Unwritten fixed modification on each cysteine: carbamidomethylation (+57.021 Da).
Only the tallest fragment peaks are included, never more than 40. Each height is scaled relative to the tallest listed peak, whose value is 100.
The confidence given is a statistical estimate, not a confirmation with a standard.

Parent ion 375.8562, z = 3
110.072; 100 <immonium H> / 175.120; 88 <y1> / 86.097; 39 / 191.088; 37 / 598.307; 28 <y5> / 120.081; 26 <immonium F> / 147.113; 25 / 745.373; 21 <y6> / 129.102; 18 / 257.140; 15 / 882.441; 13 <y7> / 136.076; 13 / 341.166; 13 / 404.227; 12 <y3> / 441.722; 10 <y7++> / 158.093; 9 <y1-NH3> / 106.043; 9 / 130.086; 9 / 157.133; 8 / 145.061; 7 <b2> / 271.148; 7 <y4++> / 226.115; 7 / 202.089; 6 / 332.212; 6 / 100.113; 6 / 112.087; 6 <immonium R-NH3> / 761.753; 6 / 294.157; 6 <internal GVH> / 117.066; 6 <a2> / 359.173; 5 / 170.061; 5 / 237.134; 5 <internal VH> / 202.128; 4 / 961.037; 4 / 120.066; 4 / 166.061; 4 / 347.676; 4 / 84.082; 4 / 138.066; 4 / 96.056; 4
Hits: {"SGVHFGHQTR": "99%"}
Molecular formula: C48H72N18O14
Mass error: -0.7 ppm
Cleavages seen: 7 of 9

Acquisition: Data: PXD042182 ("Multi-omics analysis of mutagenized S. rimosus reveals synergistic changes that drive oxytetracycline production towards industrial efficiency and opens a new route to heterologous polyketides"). The analysed material came from Streptomyces rimosus subsp. rimosus. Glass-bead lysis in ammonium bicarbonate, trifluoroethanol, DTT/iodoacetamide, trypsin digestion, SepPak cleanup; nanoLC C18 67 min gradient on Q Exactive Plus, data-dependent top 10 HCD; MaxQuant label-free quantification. Sample details: material: cells. Digested with trypsin. Fragments with a clear isotope pattern were recalculated as singly charged ions.